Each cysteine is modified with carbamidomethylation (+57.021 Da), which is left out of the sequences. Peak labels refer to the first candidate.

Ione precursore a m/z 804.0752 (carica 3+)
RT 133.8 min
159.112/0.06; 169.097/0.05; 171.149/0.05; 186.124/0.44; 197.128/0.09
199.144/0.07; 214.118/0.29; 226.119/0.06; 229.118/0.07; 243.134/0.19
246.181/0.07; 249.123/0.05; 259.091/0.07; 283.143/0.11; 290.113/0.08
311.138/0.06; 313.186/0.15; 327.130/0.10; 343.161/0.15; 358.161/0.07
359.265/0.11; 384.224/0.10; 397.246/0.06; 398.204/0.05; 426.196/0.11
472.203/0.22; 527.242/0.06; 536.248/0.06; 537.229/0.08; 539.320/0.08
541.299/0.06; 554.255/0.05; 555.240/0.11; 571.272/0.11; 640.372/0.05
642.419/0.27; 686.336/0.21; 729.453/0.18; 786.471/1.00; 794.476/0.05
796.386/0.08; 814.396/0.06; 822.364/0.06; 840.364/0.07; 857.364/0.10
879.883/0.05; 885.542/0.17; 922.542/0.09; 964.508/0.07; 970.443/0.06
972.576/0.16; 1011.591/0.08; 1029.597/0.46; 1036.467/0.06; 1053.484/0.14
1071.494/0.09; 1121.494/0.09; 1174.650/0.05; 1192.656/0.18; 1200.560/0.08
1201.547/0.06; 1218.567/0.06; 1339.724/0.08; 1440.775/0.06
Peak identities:
246.18 y2 +VK
359.27 y3 +L
642.42 y6 +PSV
729.45 y7 +S
786.47 y8 +G
885.54 y9 +V
972.58 y10 +S
1029.60 y11 +G
1192.66 y12 +Y
1339.72 y13 +F
1440.78 y14 +T
214.12 b2 +NV
343.16 b3 +E
472.20 b4 +E
571.27 b5 +V
857.36 b8 +GND
970.44 b9 +L
1071.49 b10 +T
1218.57 b11 +F
1011.59 y11-H2O
1174.65 y12-H2O
1053.48 b10-H2O
1200.56 b11-H2O
1201.55 b11-NH3
186.12 a2
229.12 internal VE
249.12 internal TF
259.09 internal EE
283.14 internal FY-CO
311.14 internal FY
358.16 internal VEE
397.25 internal PSVL
Top hit: NVEEVGNDLTFYGSVGSPSVLVK - 0.99
Calculated monoisotopic mass: 2409.2064 Da
Precursor error: -1.1 ppm
Explained intensity: 66%
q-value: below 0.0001
Protein: Peptide maturation (pmbA, O67719)
Residues: 412-434
Protein's organism: Aquifex aeolicus
Observed mass: 2409.204 Da

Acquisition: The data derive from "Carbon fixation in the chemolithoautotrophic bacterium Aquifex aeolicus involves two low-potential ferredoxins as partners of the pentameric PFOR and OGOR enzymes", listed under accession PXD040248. The sample was taken from Aquifex aeolicus. The sample: strain: VF5; material: cells; medium: SME mineral medium with thiosulfate under H2/CO2; time: late exponential phase; extract: total protein extract (5% SDS), S-Trap digestion. Protease used: trypsin. The mass spectrometer used was Q Exactive, with HCD as the fragmentation method.